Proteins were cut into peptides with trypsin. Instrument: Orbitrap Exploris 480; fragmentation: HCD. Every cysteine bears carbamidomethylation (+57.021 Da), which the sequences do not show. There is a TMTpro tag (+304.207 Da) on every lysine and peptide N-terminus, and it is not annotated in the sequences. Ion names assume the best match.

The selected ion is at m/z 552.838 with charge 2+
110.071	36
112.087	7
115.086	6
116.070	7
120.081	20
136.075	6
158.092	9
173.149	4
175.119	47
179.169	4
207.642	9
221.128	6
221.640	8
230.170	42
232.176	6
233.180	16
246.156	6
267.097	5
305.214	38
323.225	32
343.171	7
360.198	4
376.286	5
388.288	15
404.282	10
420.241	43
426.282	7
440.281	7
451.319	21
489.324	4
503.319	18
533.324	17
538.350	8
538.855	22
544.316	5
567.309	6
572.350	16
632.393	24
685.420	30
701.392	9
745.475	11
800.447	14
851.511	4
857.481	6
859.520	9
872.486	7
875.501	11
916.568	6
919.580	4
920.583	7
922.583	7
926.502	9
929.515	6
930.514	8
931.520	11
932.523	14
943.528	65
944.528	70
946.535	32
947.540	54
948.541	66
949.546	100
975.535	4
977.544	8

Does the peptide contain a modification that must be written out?
No reportable modification.

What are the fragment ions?
112.087 immonium R-NH3 | 158.092 y1-NH3 | 175.119 y1 | 246.156 y2 | 305.214 tag ion | 343.171 y3-NH3 | 360.198 y3 | 376.286 a1 | 404.282 b1 | 533.324 b2 | 572.350 y5 | 632.393 b3 | 701.392 y6 | 745.475 b4 | 859.520 b5

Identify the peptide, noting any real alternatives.
VEVINAR (99%)

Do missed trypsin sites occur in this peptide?
No missed cleavages.